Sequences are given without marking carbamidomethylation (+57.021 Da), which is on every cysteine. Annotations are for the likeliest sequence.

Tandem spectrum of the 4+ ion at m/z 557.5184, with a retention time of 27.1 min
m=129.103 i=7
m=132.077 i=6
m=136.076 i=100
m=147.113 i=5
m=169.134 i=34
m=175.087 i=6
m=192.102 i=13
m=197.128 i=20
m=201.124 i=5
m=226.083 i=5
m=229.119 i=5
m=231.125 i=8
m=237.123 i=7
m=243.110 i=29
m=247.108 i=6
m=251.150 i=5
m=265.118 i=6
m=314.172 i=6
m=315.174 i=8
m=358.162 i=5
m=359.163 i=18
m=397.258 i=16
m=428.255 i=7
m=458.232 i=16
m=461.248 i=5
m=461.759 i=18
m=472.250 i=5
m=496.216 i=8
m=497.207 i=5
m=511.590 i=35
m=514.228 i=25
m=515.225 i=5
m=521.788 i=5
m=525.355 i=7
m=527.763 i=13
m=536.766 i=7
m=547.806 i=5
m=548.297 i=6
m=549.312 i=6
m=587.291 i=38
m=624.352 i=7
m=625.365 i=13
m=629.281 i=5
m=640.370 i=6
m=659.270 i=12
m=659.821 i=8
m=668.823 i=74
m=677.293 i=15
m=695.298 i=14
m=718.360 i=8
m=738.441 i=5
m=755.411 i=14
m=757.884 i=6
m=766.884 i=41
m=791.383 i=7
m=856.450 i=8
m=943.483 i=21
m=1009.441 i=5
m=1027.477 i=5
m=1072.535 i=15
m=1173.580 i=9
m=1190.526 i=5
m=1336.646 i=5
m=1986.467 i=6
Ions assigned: 147.113 = y1, 397.258 = y3, 525.355 = y4, 640.370 = y5, 755.411 = y6, 856.450 = y7, 943.483 = y8, 472.250 = y8^2, 1072.535 = y9, 536.766 = y9^2, 1173.580 = y10, 587.291 = y10^2, 1336.646 = y11, 668.823 = y11^2, 718.360 = y12^2, 766.884 = y13^2, 511.590 = y13^3, 243.110 = b2, 695.298 = b6, 129.103 = y1-18, 527.763 = y9-18^2, 659.821 = y11-18^2, 757.884 = y13-18^2, 226.083 = b2-17, 514.228 = b5-18, 677.293 = b6-18, 169.134 = PV-28 internal, 197.128 = PV internal, 237.123 = TY-28 internal, 247.108 = TY-18 internal, 251.150 = HL internal, 265.118 = TY internal, 496.216 = DDKH internal, 136.076 = imm. Y
Proposed sequence: NQSTTYPVYTESTDDKHLK (0.99)
Modified residues: none
Formula: C96H147N25O36
Monoisotopic mass: 2226.0441 Da
Precursor mass error: +0.2 ppm
Share of listed intensity explained: 73%
Bonds covered: 13 of 18
Source protein: Adenomatous polyposis coli protein (APC, P25054)
Protein positions: 1070-1088
Neutral mass: 2226.044 Da

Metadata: Organism(s): Homo sapiens. Protein cleavage by trypsin. Fragmentation method: HCD.